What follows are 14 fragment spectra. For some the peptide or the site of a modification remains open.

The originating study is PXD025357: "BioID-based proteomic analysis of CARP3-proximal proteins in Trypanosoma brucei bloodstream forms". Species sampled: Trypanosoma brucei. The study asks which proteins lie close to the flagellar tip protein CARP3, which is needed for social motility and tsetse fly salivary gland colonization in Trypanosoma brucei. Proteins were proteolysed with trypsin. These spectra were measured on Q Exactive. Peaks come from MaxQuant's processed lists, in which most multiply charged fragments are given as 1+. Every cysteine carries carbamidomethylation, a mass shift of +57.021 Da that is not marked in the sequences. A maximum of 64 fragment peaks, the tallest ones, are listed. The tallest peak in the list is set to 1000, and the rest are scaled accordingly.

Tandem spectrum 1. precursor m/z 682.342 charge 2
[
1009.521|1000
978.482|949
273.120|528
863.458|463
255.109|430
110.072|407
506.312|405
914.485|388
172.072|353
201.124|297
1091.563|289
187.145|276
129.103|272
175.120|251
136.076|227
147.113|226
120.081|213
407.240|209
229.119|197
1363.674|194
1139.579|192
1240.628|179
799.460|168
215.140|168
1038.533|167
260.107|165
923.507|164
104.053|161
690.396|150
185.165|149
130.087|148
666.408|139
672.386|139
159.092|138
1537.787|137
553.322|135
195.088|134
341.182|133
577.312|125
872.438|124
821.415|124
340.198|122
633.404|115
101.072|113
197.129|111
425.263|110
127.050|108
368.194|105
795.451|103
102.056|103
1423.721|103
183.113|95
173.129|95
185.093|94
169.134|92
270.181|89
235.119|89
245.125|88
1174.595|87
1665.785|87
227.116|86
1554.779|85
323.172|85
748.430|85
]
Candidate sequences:
1. TNGLLCLVCGEK	doubtful, 35%
Interpreted peaks: 978.482 y8; 273.120 b3; 255.109 b3-H2O; 1091.563 y9; 129.103 y1-H2O; 147.113 y1; 1363.674 p; 130.087 y1-NH3; 368.194 b4-H2O; 102.056 E immonium; 245.125 a3

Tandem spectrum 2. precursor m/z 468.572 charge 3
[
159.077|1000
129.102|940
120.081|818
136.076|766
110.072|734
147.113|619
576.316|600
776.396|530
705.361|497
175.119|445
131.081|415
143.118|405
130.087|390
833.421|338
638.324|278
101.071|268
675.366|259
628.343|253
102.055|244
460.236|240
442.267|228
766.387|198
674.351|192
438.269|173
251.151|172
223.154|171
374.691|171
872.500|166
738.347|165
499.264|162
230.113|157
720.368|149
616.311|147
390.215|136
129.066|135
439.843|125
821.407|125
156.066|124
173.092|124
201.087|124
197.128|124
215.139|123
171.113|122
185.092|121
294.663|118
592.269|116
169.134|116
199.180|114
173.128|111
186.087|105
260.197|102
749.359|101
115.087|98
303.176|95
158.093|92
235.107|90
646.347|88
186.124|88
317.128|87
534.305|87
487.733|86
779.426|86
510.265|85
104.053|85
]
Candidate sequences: no reliable match

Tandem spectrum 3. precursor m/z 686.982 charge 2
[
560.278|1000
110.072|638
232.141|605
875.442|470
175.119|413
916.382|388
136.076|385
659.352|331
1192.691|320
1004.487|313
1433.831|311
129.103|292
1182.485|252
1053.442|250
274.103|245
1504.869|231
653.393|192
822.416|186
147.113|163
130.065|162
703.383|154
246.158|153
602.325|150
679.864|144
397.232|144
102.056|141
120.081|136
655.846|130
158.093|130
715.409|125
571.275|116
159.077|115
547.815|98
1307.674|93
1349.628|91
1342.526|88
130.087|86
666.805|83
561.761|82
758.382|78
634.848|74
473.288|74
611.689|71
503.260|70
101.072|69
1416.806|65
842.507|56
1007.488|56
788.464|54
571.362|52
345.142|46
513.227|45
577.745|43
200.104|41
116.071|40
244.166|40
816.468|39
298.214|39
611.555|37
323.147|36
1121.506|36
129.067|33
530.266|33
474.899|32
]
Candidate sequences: no peptide assigned

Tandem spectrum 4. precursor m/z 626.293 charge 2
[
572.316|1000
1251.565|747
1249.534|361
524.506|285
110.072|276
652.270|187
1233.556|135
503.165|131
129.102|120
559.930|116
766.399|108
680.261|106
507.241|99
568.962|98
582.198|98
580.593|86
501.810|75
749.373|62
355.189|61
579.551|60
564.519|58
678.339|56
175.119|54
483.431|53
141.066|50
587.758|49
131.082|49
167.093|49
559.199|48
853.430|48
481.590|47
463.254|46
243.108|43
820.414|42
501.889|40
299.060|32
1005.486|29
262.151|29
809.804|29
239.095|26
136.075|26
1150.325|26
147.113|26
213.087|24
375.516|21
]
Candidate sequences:
1. [Gln->pyro-Glu]-QEGTSGHPNVSR	tentative, 60%
Interpreted peaks: 572.316 y5; 1251.565 p; 110.072 H immonium; 652.270 a7; 766.399 y7; 680.261 b7; 749.373 y7-NH3; 355.189 y6²⁺; 175.119 y1; 853.430 y8; 262.151 y2; 213.087 a2

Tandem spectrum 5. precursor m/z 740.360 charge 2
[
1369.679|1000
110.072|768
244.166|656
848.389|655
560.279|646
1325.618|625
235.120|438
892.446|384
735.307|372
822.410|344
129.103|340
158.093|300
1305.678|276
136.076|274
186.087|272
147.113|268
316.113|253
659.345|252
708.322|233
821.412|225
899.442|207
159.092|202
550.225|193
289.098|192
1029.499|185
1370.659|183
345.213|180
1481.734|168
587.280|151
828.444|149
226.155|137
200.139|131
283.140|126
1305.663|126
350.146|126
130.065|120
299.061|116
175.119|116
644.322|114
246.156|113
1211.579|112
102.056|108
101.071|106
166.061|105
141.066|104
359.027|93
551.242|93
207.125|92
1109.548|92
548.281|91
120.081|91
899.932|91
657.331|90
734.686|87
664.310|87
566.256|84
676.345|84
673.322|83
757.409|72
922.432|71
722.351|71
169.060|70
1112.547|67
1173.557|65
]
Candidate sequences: unidentified

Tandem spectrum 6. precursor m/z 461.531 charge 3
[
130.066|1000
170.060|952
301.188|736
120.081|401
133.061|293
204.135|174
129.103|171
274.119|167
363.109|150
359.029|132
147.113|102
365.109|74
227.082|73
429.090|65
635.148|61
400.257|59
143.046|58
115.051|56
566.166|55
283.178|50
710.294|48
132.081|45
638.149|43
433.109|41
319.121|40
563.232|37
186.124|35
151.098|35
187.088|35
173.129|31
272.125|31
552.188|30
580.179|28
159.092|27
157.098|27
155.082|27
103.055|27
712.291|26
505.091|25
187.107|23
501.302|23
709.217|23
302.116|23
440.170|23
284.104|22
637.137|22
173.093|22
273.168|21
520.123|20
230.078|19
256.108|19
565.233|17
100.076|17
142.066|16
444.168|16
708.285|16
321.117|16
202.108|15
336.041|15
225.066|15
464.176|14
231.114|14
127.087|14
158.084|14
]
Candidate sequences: unidentified

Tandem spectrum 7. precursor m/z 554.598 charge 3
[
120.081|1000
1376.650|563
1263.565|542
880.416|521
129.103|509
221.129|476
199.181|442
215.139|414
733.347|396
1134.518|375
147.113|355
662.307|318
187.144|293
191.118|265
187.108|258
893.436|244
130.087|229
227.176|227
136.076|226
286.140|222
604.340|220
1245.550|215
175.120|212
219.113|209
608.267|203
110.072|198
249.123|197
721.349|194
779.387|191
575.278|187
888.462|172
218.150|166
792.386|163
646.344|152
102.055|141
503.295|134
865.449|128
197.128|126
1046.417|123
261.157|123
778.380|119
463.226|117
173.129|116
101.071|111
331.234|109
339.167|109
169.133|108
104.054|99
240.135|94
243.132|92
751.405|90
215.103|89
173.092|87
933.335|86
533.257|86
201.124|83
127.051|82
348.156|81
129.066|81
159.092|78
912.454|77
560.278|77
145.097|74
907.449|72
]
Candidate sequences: unassigned

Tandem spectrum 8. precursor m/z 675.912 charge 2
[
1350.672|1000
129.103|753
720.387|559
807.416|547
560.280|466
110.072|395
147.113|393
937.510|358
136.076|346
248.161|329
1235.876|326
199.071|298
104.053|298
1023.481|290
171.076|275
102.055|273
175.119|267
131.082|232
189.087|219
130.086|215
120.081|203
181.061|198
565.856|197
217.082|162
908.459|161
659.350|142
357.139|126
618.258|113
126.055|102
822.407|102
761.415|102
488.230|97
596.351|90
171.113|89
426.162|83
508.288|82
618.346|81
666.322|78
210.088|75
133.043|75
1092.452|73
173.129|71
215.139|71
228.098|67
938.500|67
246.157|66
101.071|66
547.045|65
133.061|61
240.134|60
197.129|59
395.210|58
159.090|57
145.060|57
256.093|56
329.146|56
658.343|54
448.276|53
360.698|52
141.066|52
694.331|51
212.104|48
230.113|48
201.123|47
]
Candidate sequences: unidentified

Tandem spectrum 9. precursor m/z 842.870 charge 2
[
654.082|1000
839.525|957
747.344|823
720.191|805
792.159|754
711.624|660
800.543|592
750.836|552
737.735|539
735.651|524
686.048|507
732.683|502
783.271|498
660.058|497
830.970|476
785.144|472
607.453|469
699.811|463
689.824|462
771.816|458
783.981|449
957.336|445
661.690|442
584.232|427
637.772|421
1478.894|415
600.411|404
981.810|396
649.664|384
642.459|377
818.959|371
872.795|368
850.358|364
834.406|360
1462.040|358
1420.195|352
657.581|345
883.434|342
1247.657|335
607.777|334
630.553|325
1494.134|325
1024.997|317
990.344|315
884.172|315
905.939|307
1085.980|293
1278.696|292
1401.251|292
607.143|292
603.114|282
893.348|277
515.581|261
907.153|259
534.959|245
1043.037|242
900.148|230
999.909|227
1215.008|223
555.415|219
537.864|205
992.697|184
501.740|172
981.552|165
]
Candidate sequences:
1. RTNSVSFDDCVNDR	tentative, 60%
Interpreted peaks: 893.348 y7

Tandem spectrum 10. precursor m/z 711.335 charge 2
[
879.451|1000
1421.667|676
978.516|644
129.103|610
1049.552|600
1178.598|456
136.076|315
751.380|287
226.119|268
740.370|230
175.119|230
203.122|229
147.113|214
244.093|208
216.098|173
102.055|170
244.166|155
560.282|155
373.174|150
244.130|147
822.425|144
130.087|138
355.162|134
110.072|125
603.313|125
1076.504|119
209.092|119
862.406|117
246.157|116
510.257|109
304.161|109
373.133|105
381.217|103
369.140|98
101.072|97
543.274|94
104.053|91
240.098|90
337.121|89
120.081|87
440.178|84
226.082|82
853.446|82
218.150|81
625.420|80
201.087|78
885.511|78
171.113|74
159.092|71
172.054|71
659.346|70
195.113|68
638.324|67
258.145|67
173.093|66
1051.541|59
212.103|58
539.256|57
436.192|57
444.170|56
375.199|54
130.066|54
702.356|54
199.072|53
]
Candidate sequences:
1. NEEAVQNYVEAR	fairly confident, 90%
Cleavages seen: 7 of 11 | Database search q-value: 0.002 | Stretches of unproven order: N1-E2, V5-Q6, N7-V9
Interpreted peaks: 1421.667 p; 978.516 y8; 1049.552 y9; 1178.598 y10; 136.076 Y immonium; 751.380 y6; 175.119 y1; 244.093 b2; 216.098 a2; 102.055 E immonium; 862.406 y7-NH3; 246.157 y2; 373.133 b3; 101.072 Q immonium; 226.082 b2-H2O; 444.170 b4; 375.199 y3

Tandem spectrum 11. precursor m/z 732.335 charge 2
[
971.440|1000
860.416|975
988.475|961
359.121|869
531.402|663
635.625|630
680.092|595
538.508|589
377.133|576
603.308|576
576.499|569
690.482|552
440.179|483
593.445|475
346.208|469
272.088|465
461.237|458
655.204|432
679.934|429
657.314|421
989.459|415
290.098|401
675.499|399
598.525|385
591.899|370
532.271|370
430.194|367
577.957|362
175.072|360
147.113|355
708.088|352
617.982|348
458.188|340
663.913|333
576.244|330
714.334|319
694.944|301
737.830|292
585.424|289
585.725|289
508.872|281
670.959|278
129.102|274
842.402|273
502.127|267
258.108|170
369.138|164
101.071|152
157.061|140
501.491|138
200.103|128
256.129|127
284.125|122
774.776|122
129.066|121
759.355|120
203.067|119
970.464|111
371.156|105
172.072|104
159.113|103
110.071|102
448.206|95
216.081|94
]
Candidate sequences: no confident match

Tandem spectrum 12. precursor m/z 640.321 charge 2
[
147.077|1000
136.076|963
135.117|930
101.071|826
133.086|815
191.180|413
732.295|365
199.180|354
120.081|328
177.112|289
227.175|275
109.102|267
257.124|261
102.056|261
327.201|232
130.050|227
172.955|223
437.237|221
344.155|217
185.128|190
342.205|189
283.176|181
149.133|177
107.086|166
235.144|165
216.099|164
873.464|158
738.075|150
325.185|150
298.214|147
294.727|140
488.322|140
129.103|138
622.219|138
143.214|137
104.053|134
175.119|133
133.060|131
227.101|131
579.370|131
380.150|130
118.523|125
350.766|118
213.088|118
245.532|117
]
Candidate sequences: none found

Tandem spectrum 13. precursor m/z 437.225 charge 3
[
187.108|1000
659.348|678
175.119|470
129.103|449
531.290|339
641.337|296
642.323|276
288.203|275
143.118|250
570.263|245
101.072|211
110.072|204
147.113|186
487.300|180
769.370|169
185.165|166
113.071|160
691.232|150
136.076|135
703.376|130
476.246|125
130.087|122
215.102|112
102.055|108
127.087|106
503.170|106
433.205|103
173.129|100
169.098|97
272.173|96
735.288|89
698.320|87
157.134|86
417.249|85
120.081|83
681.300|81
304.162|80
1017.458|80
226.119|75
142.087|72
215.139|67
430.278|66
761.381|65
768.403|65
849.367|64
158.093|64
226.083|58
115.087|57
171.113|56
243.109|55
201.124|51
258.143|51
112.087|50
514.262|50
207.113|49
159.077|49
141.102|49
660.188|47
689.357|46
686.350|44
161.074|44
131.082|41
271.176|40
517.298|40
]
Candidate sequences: unidentified

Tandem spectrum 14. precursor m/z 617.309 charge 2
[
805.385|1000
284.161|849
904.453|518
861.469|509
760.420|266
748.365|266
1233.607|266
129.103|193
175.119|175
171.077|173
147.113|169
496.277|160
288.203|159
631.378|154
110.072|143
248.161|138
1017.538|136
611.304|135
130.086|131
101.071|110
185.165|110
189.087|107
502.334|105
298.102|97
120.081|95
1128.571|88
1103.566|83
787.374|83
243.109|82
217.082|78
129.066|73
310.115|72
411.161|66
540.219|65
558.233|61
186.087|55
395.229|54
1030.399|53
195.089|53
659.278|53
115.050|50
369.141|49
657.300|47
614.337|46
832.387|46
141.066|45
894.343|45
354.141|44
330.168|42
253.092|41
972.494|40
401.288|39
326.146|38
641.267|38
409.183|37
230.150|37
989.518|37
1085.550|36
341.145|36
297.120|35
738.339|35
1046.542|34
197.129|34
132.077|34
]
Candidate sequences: unassigned